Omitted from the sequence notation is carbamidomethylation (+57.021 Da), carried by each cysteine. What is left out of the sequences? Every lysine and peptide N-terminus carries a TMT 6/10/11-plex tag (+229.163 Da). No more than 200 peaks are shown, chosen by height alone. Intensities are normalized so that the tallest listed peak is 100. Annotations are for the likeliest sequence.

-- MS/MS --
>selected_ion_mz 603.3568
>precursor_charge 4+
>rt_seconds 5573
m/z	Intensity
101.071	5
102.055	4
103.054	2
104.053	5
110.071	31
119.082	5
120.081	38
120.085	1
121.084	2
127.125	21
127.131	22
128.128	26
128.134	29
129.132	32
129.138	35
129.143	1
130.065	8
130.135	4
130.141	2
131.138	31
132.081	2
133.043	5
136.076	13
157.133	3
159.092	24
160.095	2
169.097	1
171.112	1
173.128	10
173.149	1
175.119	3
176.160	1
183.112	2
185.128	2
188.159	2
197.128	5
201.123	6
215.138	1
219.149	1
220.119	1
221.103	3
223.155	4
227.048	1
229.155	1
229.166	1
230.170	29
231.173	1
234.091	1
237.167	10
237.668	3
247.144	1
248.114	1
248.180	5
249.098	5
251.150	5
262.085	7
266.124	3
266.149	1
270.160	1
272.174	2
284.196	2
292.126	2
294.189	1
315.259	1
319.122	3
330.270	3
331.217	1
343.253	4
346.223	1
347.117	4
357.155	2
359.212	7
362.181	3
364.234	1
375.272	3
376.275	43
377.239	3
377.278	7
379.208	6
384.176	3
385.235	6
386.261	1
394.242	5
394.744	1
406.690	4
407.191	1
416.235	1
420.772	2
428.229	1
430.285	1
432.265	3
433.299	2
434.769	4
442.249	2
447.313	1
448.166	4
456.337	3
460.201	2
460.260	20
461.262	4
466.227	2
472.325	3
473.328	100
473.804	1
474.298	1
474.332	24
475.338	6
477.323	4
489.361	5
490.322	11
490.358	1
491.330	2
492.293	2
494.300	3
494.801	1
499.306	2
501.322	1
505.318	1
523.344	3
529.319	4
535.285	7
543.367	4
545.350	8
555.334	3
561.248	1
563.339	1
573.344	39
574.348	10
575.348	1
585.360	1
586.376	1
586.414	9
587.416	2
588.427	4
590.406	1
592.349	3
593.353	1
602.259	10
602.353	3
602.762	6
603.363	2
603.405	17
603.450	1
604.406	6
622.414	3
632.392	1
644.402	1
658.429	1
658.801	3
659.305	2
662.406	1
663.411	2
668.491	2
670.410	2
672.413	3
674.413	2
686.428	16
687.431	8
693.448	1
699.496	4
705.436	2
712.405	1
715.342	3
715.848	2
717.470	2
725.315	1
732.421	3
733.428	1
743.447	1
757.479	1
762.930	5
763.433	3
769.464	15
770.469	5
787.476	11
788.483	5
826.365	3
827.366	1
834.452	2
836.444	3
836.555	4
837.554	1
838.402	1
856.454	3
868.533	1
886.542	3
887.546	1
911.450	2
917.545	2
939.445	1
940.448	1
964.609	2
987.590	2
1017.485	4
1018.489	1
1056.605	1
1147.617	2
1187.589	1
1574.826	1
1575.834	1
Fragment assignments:
473.328,y2
376.275,y1
573.344,b3
129.138,reporter
129.132,reporter
110.071,imm. H
131.138,reporter
230.170,tag ion
128.134,reporter
128.128,reporter
159.092,imm. W
474.332,y2+i
127.131,reporter
127.125,reporter
460.260,b2
686.428,b4
769.464,b5-H2O
787.476,b5
173.128,int. TV-CO
574.348,b3+i
237.167,y2²⁺
586.414,y3
545.350,a3
687.431,b4+i
359.212,b1
262.085,int. TC
377.278,y1+i
201.123,int. TV
379.208,int. IQH
475.338,y2+2i
133.043,imm. C(cam)
101.071,imm. Q
770.469,b5-H2O+i
251.150,int. HL
197.128,int. TI-H2O
762.930,y10²⁺
788.483,b5+i
448.166,int. TCW
347.117,int. CW
102.055,imm. E
461.262,b2+i
130.135,reporter
836.555,y5
223.155,int. HL-CO
699.496,y4
886.542,b6
319.122,int. CW-CO
555.334,b3-H2O
432.265,a2
763.433,y10²⁺+i
237.668,y2²⁺+i
856.454,b12²⁺
266.124,int. QH
460.201,int. CWI
442.249,b2-H2O
1147.617,b8
964.609,y6
492.293,int. IQHL
160.095,imm. W+i
587.416,y3+i
183.112,int. TV-H2O
130.141,reporter
987.590,b7
712.405,y9²⁺
428.229,int. WIQ
231.173,tag ion+i
215.138,int. TI
474.298,y6-NH3²⁺
561.248,int. TCWI
575.348,b3+2i
837.554,y5+i
658.429,a4
234.091,int. TC-CO
331.217,a1
632.392,y8²⁺
364.234,int. HLI
129.143,reporter
868.533,b6-H2O
887.546,b6+i
Ranking:
- ETIITVTCWIQHLIPK: 99%
Formula: C106[13C]8H186N24[15N]2O28S
Calculated monoisotopic mass: 2409.3860 Da
Precursor mass error: +5.0 ppm
Matched intensity: 68%
Backbone bonds with an ion: 14 of 15
Source protein: Proteasome activator complex subunit 2 (PSME2, I3JHK6)
Organism: Oreochromis niloticus
Observed mass: 2409.398 Da
Residues the ladder does not order: W9-I10

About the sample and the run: The sample was sourced from Oreochromis niloticus niloticus. Experimental condition: fraction: 10. The peptides come from proteins digested with trypsin. Instrument: Q Exactive; fragmentation: HCD.